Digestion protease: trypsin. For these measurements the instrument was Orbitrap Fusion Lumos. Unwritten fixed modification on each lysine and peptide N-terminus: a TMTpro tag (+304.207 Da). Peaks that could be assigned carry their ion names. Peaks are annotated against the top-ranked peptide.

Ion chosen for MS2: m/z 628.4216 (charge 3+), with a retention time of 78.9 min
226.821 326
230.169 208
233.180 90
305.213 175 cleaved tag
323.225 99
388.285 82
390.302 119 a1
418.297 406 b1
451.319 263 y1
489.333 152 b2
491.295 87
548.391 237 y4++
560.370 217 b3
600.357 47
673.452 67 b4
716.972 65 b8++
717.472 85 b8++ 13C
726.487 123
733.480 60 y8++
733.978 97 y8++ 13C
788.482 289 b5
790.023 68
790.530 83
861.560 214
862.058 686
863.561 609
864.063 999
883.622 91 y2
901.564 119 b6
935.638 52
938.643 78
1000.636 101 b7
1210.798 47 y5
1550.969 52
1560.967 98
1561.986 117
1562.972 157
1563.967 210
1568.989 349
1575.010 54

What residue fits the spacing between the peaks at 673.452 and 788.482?
Subtraction gives 115.030, which matches the residue mass of aspartate (D) (115.027).

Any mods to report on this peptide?
Modifications to report: none.

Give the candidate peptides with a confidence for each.
LAALDLVKK
Est. probability: 0.99
Not ruled out: nothing close

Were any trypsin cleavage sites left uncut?
1, located after K8.

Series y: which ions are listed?
y1, y2, y4, y5 and y8.

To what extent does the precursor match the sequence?
Error -0.4 ppm vs. calculated m/z 628.4218.

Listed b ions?
b1, b2, b3, b4, b5, b6, b7 and b8.